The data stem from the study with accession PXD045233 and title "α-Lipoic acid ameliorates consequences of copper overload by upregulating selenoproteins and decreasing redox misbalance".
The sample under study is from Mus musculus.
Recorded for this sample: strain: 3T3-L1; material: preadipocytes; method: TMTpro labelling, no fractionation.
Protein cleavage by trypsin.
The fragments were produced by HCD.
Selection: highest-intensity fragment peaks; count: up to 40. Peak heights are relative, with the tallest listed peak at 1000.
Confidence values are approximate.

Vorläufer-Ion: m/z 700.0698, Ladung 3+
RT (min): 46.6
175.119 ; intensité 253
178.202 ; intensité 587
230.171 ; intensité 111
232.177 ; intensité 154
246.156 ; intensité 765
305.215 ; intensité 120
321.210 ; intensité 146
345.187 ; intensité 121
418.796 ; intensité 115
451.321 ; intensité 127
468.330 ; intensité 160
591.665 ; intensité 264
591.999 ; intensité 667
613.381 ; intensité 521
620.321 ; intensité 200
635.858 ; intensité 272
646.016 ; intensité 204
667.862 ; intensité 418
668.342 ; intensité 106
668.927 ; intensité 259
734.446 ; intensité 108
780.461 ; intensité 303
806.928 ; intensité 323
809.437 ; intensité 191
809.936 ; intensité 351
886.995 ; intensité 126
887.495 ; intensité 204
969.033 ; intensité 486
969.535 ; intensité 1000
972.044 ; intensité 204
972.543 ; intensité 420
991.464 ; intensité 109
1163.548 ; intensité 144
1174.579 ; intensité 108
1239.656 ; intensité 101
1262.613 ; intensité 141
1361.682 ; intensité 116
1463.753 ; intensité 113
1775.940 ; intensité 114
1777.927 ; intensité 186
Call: (tmtpro)-K(tmtpro)VVATTQMQAADAR (confident, 99%)
Formula: C77[13C]14H158N22[15N]4O27S; Theoretical neutral mass: 2097.1862 Da; Explained intensity: 22%; Bond coverage: 8 of 13; Protein: Aminopeptidase N (Anpep, P97449); Residues: 205-218; Observed mass: 2097.188 Da; Order taken from the database: A4-T5, T6-Q7, Q9-D12
Fragment annotation:
175.119  y1 +R
246.156  y2 +A
991.464  y9
1163.548  y11 +AT
1262.613  y12 +V
1361.682  y13 +V
418.796  b2++ +(tmtpro)-K(tmtpro)V
468.330  b3++ +V
668.927  b7++
734.446  b8++ +M
305.215  tag ion